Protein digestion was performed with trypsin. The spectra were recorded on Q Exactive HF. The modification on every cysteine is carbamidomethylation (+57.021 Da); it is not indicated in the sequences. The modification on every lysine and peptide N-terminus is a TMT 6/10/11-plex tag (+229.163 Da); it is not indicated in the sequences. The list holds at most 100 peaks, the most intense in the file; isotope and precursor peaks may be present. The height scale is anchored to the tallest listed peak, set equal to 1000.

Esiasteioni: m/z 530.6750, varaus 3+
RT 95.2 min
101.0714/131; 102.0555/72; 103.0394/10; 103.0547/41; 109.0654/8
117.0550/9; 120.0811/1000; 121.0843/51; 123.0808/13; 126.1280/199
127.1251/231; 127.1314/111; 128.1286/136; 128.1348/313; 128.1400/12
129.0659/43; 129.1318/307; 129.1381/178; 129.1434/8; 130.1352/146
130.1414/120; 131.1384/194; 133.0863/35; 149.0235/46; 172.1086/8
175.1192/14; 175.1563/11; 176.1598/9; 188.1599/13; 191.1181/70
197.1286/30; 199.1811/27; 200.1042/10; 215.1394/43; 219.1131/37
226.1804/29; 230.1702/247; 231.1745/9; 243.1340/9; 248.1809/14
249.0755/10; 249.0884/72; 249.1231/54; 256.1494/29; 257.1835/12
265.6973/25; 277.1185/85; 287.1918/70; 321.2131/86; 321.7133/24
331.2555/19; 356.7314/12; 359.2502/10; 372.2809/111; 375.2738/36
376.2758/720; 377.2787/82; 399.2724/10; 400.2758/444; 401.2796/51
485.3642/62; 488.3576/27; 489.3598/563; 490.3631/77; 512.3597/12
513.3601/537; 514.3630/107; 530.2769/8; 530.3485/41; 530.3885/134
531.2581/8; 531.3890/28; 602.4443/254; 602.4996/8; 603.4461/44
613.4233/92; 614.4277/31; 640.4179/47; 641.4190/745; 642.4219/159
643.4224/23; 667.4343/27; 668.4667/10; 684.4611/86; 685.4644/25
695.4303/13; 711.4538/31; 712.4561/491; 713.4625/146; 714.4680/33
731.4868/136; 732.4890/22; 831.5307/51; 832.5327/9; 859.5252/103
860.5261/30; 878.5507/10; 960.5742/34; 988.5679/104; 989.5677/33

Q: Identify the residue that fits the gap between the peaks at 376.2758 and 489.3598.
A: It works out to 113.0840, which fits leucine or isoleucine (L/I) (residue mass 113.0841).

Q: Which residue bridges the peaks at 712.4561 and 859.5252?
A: With a residue mass of 147.0684, phenylalanine (F) matches the gap of 147.0691.

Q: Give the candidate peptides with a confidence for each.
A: GLLQAFELLK (confidence 0.99)

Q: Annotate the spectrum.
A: 101.0714 -> imm Q, 102.0555 -> imm E, 120.0811 -> imm F, 121.0843 -> imm F 13C, 126.1280 -> tag reporter, 127.1251 -> tag reporter, 127.1314 -> tag reporter, 128.1286 -> tag reporter, 128.1348 -> tag reporter, 128.1400 -> tag reporter, 129.1318 -> tag reporter, 129.1381 -> tag reporter, 129.1434 -> tag reporter, 130.1352 -> tag reporter, 130.1414 -> tag reporter, 131.1384 -> tag reporter, 172.1086 -> int. QA-CO, 191.1181 -> int. AF-CO, 200.1042 -> int. QA, 215.1394 -> int. EL-CO, 219.1131 -> int. AF, 230.1702 -> tag ion, 231.1745 -> tag ion 13C, 243.1340 -> int. EL, 249.1231 -> int. FE-CO, 277.1185 -> int. FE, 287.1918 -> b1, 359.2502 -> y1-NH3, 372.2809 -> a2, 376.2758 -> y1, 377.2787 -> y1 13C, 400.2758 -> b2, 401.2796 -> b2 13C, 485.3642 -> a3, 489.3598 -> y2, 490.3631 -> y2 13C, 513.3601 -> b3, 514.3630 -> b3 13C, 602.4443 -> y3, 603.4461 -> y3 13C, 613.4233 -> a4, 614.4277 -> a4 13C, 641.4190 -> b4, 642.4219 -> b4 13C, 643.4224 -> b4 13C2, 684.4611 -> a5, 685.4644 -> a5 13C, 695.4303 -> b5-NH3, 712.4561 -> b5, 713.4625 -> b5 13C, 714.4680 -> b5 13C2, 731.4868 -> y4, 732.4890 -> y4 13C, 831.5307 -> a6, 832.5327 -> a6 13C, 859.5252 -> b6, 860.5261 -> b6 13C, 878.5507 -> y5, 960.5742 -> a7, 988.5679 -> b7, 989.5677 -> b7 13C

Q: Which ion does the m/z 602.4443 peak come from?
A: m/z 602.4443 = y3; the last 3 residues (LLK), charge 1+.

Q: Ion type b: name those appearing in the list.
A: b1, b2, b3, b4, b5, b6 and b7.